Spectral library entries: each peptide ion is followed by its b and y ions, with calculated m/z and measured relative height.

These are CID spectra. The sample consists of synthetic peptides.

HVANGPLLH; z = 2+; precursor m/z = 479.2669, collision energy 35
1. 721.399 | 100% y7
2. 237.135 | 59% b2
3. 802.457 | 55% b8
4. 156.077 | 29% y1
5. 820.468 | 16% y8
6. 422.215 | 15% b4
7. 650.362 | 15% y6
8. 689.373 | 13% b7
9. 269.161 | 10% y2
10. 410.737 | 7% y8^2
11. 401.732 | 6% b8^2
12. 536.319 | 6% y5
13. 361.203 | 5% y7^2
14. 240.152 | 4% y4^2
15. 308.172 | 4% b3
16. 382.245 | 4% y3
17. 288.648 | 2% b6^2
18. 345.190 | 2% b7^2
19. 479.236 | 2% b5
20. 576.289 | 1% b6

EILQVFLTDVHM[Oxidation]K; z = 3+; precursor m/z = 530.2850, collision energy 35
1. 617.318 | 100% y10^2
2. 553.289 | 71% y9^2
3. 503.755 | 47% y8^2
4. 673.860 | 45% y11^2
5. 430.221 | 14% y7^2
6. 373.679 | 8% y6^2
7. 323.155 | 3% y5^2
8. 243.134 | 2% b2
9. 431.207 | 1% y3

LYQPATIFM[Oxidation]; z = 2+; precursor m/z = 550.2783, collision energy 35
1. 674.351 | 100% b6
2. 426.206 | 82% y3
3. 695.343 | 79% y6
4. 405.213 | 45% b3
5. 527.253 | 45% y4
6. 787.435 | 44% b7
7. 313.122 | 41% y2
8. 573.303 | 25% b5
9. 934.503 | 16% b8
10. 166.053 | 9% y1
11. 277.155 | 7% b2
12. 823.402 | 4% y7
13. 502.266 | 2% b4

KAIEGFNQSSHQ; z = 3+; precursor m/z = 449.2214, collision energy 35
1. 458.199 | 100% y4
2. 600.294 | 91% b11^2
3. 371.167 | 74% y3
4. 646.356 | 57% b6
5. 350.654 | 30% y6^2
6. 380.703 | 30% b7^2
7. 488.248 | 30% b9^2
8. 586.258 | 30% y5
9. 284.135 | 26% y2
10. 313.223 | 26% b3
11. 424.188 | 22% y7^2
12. 499.287 | 22% b5
13. 760.399 | 22% b7
14. 147.076 | 17% y1
15. 293.633 | 17% y5^2
16. 442.266 | 17% b4
17. 609.281 | 17% y11^2
18. 323.682 | 13% b6^2
19. 517.220 | 13% y9^2
20. 573.762 | 9% y10^2
21. 700.301 | 9% y6
22. 531.764 | 4% b10^2

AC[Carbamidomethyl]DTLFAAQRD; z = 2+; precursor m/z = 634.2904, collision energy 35
1. 567.772 | 100% b10^2
2. 707.347 | 94% y6
3. 560.279 | 77% y5
4. 708.302 | 65% b6
5. 561.234 | 58% b5
6. 489.242 | 54% y4
7. 418.204 | 34% y3
8. 779.339 | 29% b7
9. 1036.506 | 27% y9
10. 850.376 | 23% b8
11. 820.431 | 20% y7
12. 290.146 | 16% y2
13. 921.479 | 15% y8
14. 978.435 | 15% b9
15. 448.150 | 12% b4
16. 598.772 | 12% y10^2
17. 347.102 | 8% b3
18. 518.757 | 8% y9^2
19. 232.075 | 5% b2
20. 461.243 | 2% y8^2

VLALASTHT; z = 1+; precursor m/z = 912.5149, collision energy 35
1. 793.457 | 100% b8
2. 700.362 | 19% y7
3. 445.204 | 15% y4
4. 629.325 | 15% y6
5. 516.241 | 11% y5
6. 656.398 | 8% b7
7. 358.172 | 5% y3
8. 468.318 | 5% b5
9. 397.281 | 4% b4
10. 813.446 | 4% y8
11. 555.350 | 3% b6
12. 257.124 | 2% y2
13. 284.197 | 2% b3

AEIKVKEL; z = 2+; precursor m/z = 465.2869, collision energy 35
1. 365.247 | 100% y6^2
2. 399.740 | 50% b7^2
3. 729.487 | 44% y6
4. 201.087 | 32% b2
5. 616.403 | 29% y5
6. 488.308 | 21% y4
7. 541.334 | 16% b5
8. 669.429 | 14% b6
9. 442.266 | 13% b4
10. 389.239 | 10% y3
11. 314.171 | 7% b3
12. 429.768 | 5% y7^2
13. 798.472 | 5% b7
14. 261.145 | 4% y2
15. 308.705 | 1% y5^2
16. 335.218 | 1% b6^2